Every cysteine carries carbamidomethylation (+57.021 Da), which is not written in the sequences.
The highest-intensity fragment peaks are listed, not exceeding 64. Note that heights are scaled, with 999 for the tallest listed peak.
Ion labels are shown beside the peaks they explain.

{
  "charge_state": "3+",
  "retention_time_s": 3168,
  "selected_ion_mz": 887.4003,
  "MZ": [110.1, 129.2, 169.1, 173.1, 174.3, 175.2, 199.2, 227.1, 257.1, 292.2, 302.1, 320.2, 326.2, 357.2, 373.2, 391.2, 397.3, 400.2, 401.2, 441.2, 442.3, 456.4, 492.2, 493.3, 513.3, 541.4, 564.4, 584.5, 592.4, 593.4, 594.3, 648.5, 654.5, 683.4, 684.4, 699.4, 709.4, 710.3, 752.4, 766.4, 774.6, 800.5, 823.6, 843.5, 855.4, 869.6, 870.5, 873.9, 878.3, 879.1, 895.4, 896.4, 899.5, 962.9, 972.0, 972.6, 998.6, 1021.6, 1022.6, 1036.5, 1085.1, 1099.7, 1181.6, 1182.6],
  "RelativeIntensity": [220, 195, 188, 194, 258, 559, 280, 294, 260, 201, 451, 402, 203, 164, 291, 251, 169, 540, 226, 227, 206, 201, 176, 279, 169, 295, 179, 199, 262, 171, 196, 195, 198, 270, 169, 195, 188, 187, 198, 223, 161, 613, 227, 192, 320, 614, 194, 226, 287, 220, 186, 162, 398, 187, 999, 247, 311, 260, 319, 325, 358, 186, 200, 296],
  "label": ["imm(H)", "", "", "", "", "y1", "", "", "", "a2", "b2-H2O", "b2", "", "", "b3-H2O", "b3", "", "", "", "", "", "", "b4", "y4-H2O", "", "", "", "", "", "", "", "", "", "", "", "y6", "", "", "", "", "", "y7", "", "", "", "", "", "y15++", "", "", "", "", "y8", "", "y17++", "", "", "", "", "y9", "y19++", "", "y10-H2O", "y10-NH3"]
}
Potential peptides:
#1 W[+31.9898]TATPEPVEDTSDYHVTTSQHAR (confidence 0.40)

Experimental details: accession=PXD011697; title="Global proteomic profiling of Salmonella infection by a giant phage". The sample was taken from Salmonella phage SPN3US. Conditions of this sample: material: cells; medium: M9CA medium with glucose. The peptides result from digestion with trypsin. The experiment used Orbitrap Fusion Lumos as its mass spectrometer. Fragments were measured at unit resolution, so match them within 0.5 m/z.